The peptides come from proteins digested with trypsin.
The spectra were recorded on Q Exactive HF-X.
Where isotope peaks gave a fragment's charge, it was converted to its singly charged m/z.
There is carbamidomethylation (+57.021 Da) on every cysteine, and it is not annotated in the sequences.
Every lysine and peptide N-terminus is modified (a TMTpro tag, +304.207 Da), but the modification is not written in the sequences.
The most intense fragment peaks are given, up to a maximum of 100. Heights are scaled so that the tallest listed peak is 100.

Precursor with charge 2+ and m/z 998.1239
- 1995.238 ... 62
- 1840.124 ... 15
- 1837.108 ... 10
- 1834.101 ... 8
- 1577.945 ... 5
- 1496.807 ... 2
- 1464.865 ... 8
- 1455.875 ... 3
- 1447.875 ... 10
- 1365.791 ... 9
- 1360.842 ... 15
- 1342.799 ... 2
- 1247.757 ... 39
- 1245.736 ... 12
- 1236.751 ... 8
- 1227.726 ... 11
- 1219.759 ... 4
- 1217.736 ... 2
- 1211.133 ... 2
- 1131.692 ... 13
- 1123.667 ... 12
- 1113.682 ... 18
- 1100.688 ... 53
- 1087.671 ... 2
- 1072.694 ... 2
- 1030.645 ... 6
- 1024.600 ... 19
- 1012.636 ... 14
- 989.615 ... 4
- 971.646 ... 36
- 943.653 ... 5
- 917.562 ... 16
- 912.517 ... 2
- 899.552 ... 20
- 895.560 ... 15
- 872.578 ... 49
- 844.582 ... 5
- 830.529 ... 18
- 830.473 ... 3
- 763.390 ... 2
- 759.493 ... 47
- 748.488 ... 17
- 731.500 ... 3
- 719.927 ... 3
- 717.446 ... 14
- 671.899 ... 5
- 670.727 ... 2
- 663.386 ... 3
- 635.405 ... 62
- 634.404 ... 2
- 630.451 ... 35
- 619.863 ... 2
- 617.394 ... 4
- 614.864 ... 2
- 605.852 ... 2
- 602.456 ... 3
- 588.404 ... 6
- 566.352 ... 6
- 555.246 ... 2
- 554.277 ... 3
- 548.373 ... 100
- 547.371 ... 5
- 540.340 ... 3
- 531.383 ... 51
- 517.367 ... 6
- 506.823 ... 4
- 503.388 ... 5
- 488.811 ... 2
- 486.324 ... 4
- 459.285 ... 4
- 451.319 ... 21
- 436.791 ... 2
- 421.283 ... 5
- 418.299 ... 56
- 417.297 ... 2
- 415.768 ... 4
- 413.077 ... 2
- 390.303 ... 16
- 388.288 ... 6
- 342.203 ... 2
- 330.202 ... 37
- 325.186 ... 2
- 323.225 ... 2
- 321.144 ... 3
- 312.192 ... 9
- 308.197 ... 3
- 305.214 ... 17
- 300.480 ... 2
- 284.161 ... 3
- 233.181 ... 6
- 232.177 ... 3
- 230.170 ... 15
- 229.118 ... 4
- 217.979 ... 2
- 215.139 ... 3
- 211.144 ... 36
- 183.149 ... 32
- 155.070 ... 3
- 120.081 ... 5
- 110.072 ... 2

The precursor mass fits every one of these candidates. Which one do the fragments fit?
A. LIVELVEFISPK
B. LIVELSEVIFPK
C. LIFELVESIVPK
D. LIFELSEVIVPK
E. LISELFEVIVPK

A, i.e. LIVELVEFISPK.

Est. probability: 99%
Annotation:
120.081: imm F
229.118: internal VE
305.214: cleaved tag
342.203: internal IVE
390.303: a1+
418.299: b1+
451.319: y1+
503.388: a2+
531.383: b2+
548.373: y2+
602.456: a3+
617.394: y3-H2O+
630.451: b3+
635.405: y3+
731.500: a4+
748.488: y4+
759.493: b4+
844.582: a5+
872.578: b5+
895.560: y5+
943.653: a6+
971.646: b6+
989.615: precursor-NH3++
1024.600: y6+
1072.694: a7+
1100.688: b7+
1123.667: y7+
1219.759: a8+
1236.751: y8+
1247.757: b8+
1360.842: b9+
1365.791: y9+
1447.875: b10+
1464.865: y10+
1577.945: y11+
1995.238: precursor+